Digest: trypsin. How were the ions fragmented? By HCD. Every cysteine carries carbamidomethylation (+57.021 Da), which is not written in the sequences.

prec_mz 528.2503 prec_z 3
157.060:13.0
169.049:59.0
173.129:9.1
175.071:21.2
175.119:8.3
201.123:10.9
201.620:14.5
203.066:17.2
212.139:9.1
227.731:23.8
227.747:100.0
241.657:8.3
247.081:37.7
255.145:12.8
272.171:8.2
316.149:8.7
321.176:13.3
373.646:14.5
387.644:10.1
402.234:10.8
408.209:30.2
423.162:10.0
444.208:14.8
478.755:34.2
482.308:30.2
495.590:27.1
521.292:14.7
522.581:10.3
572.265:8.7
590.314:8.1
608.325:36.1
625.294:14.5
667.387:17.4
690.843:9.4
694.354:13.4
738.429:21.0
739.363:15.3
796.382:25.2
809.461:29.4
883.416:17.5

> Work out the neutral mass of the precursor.
A neutral mass of 1581.729 Da follows from (m/z − 1.00728) × 3.

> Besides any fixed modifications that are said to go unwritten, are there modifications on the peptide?
No modification to report.

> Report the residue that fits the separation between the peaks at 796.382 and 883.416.
The residue mass of serine (S) is 87.032, which matches the gap of 87.034.

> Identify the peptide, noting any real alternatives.
#1 SDIGAQQSGMSLSSSK 0.99

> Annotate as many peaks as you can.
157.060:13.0 [?]
169.049:59.0 [?]
173.129:9.1 [?]
175.071:21.2 [a2]
175.119:8.3 [?]
201.123:10.9 [?]
201.620:14.5 [?]
203.066:17.2 [b2]
212.139:9.1 [?]
227.731:23.8 [?]
227.747:100.0 [?]
241.657:8.3 [?]
247.081:37.7 [?]
255.145:12.8 [?]
272.171:8.2 [?]
316.149:8.7 [b3]
321.176:13.3 [y3]
373.646:14.5 [?]
387.644:10.1 [?]
402.234:10.8 [?]
408.209:30.2 [y4]
423.162:10.0 [?]
444.208:14.8 [b5]
478.755:34.2 [?]
482.308:30.2 [?]
495.590:27.1 [?]
521.292:14.7 [y5]
522.581:10.3 [?]
572.265:8.7 [b6]
590.314:8.1 [y6-H2O]
608.325:36.1 [y6]
625.294:14.5 [y13-H2O 2+]
667.387:17.4 [?]
690.843:9.4 [y14 2+]
694.354:13.4 [?]
738.429:21.0 [?]
739.363:15.3 [y7]
796.382:25.2 [y8]
809.461:29.4 [?]
883.416:17.5 [y9]

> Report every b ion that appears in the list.
b2, b3, b5 and b6.

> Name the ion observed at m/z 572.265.
m/z 572.265 is identified as b6, representing the first 6 residues (SDIGAQ), charge 1+.

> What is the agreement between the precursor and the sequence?
From the calculated m/z, 528.2508, an error of -0.9 ppm follows.